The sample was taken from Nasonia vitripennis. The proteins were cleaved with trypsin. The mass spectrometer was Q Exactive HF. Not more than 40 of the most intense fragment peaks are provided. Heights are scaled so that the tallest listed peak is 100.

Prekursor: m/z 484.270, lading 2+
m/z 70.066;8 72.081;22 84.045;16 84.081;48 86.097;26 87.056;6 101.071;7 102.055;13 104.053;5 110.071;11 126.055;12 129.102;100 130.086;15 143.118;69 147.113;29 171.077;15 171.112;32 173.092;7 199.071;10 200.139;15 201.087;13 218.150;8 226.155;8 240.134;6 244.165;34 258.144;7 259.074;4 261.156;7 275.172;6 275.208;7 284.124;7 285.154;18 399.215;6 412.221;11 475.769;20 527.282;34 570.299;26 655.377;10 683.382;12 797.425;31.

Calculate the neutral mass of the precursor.
It is 966.525 Da, since (m/z − 1.00728) × 2 gives that value.

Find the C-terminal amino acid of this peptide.
Lysine [K].

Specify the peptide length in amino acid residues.
It contains 9 residues.

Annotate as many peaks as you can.
147.11 = y1 +K | 275.17 = y2 +Q | 570.30 = y5 +SAH | 683.38 = y6 +L | 797.43 = y7 +N | 399.22 = y7++ | 171.11 = b2 +AV | 285.15 = b3 +N | 129.10 = y1-H2O | 130.09 = y1-NH3 | 258.14 = y2-NH3 | 143.12 = a2 | 72.08 = imm. V | 84.05 = imm. Q-NH3 | 84.08 = imm. K-NH3 | 86.10 = imm. L/I | 87.06 = imm. N | 101.07 = imm. Q | 110.07 = imm. H

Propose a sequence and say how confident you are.
AVNLSAHQK - secure, 99%

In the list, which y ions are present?
y1, y2, y5, y6 and y7.

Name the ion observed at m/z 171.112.
It is b2 at m/z 171.112: the first 2 residues (AV), charge 1+.